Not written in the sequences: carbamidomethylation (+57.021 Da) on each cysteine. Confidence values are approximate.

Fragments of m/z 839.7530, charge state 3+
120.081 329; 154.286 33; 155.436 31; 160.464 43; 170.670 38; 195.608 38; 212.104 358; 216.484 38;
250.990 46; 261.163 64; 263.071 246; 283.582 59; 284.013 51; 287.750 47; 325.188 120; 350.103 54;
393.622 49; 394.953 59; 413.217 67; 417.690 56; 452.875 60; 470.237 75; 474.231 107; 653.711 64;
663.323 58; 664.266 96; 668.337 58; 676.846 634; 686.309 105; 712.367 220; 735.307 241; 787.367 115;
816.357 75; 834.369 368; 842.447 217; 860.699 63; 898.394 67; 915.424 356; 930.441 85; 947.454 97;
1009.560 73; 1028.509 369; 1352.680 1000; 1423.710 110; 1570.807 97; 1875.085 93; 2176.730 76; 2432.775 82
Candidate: M[+15.9949]DSSNLAVIFAPNLLQTSEGHEK, probability 0.99
Modified residues: oxidation on M1
Monoisotopic mass: 2516.2217 Da
Mass error: +6.1 ppm
Explained intensity: 82%
Cleavages seen: 14 of 22
Fragment assignments: {"120.081": "immonium F", "212.104": "internal PN", "261.163": "internal IF", "263.071": "b2", "325.188": "internal PNL", "350.103": "b3", "413.217": "y3", "470.237": "y4", "664.266": "b6", "668.337": "y12-NH3(2+)", "676.846": "y12(2+)", "686.309": "y6", "712.367": "y13(2+)", "735.307": "b7", "787.367": "y7", "816.357": "b8-H2O", "834.369": "b8", "842.447": "y15(2+)", "898.394": "y8-NH3", "915.424": "y8", "930.441": "b9-NH3", "947.454": "b9", "1028.509": "y9", "1352.680": "y12", "1423.710": "y13", "1570.807": "y14"}

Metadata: Organism(s): Homo sapiens. Cleavage enzyme: trypsin. Fragmentation method: HCD.